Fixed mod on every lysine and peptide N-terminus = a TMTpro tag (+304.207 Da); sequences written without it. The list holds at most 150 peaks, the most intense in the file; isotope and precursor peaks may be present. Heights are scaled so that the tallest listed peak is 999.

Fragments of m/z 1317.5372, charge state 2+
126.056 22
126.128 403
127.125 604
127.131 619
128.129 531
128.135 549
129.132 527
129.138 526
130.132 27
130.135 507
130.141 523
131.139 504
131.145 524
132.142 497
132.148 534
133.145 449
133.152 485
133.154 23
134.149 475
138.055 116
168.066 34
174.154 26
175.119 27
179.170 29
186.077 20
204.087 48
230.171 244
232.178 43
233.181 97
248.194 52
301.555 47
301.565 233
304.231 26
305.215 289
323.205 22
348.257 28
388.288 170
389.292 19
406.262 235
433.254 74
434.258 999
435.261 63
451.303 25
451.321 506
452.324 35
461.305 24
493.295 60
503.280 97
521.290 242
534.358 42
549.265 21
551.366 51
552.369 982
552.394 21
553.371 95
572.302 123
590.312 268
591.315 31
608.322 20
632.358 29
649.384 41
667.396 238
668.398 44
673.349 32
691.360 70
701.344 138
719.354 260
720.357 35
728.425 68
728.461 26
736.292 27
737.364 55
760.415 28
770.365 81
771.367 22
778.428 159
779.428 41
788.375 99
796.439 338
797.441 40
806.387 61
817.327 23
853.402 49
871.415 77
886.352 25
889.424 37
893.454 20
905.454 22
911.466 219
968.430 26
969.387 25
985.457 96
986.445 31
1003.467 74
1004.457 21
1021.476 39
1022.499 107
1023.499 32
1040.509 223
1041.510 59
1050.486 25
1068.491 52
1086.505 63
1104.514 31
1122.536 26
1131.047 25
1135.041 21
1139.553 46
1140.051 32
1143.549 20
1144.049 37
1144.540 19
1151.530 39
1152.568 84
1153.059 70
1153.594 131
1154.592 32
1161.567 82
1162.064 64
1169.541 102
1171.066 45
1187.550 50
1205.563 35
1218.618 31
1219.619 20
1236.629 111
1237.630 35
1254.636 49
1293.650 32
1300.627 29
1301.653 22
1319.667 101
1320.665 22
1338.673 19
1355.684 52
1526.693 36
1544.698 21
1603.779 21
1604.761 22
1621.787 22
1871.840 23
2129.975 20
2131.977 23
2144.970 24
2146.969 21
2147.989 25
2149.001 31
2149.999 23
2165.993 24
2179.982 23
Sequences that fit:
* ESSES(+79.97)TNT(+79.97)T(+79.97)IEDEDTK (30%)
* ESSES(+79.97)T(+79.97)NT(+79.97)TIEDEDTK (15%)
* ESS(+79.97)ES(+79.97)T(+79.97)NTTIEDEDTK (15%)
* ESS(+79.97)ESTNT(+79.97)T(+79.97)IEDEDTK (10%)
Positional isomers that this scan does not fully resolve.
Observed mass: 2633.060 Da
Fragment ions, taking the likeliest candidate:
451.321	y1
552.369	y2
667.396	y3
796.439	y4
911.466	y5
1040.509	y6
1153.594	y7
434.258	b1
521.290	b2
608.322	b3
737.364	b4
534.358	y2-H2O
649.384	y3-H2O
778.428	y4-H2O
893.454	y5-H2O
1022.499	y6-H2O
1236.629	y8-H3PO4
503.280	b2-H2O
590.312	b3-H2O
719.354	b4-H2O
806.387	b5-H3PO4
886.352	b5-H2O
1021.476	b7-H3PO4
406.262	a1
493.295	a2
305.215	whole tag
126.128	reporter ion
127.125	reporter ion
127.131	reporter ion
128.129	reporter ion
128.135	reporter ion
129.132	reporter ion
129.138	reporter ion
130.132	reporter ion
130.135	reporter ion
130.141	reporter ion
131.139	reporter ion
131.145	reporter ion
132.142	reporter ion
132.148	reporter ion
133.145	reporter ion
133.152	reporter ion
133.154	reporter ion
134.149	reporter ion
435.261	b1 isotope
452.324	y1 isotope
553.371	y2 isotope
591.315	b3-H2O isotope
668.398	y3 isotope
720.357	b4-H2O isotope
779.428	y4-H2O isotope
797.441	y4 isotope
1023.499	y6-H2O isotope
1041.510	y6 isotope
1154.592	y7 isotope
1237.630	y8-H3PO4 isotope

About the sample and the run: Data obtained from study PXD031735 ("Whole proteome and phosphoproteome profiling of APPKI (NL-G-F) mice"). The sample derives from Mus musculus. Experimental condition: material: brain. The digestion used trypsin. Instrument = Q Exactive HF; fragmentation = HCD.